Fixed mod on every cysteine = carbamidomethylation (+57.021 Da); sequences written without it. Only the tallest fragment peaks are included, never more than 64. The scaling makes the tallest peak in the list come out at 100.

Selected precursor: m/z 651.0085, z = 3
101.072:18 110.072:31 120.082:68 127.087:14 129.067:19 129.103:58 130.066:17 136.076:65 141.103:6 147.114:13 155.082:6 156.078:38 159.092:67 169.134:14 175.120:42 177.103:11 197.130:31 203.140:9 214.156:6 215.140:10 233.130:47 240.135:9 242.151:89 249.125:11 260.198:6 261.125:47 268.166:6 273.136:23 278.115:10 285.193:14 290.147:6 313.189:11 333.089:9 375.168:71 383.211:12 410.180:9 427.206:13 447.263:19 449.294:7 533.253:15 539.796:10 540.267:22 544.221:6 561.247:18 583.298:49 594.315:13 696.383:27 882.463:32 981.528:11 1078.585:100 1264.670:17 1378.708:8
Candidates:
1. GALAPYNWPVWLGVHDR	99%
Formula: C93H131N25O22
Precursor error: +7.0 ppm
Backbone bonds with an ion: 13 of 16
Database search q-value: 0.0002
Observed mass: 1950.004 Da
Ion assignments: 175.120 [y1], 290.147 [y2], 427.206 [y3], 583.298 [y5], 696.383 [y6], 882.463 [y7], 981.528 [y8], 1078.585 [y9], 539.796 [y9²⁺], 1264.670 [y10], 1378.708 [y11], 129.067 [b2], 242.151 [b3], 313.189 [b4], 410.180 [y3-NH3], 101.072 [a2], 214.156 [a3], 285.193 [a4], 169.134 [internal PV-CO], 197.130 [internal PV], 233.130 [internal PY-CO], 261.125 [internal PY], 278.115 [internal YN], 375.168 [internal PYN], 383.211 [internal WPV], 561.247 [internal PYNW], 110.072 [immonium H], 136.076 [immonium Y], 159.092 [immonium W]

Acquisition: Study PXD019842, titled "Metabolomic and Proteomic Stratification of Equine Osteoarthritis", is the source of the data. Sample species: Equus caballus. The enzyme used for digestion was trypsin. MS/MS acquired on Q Exactive.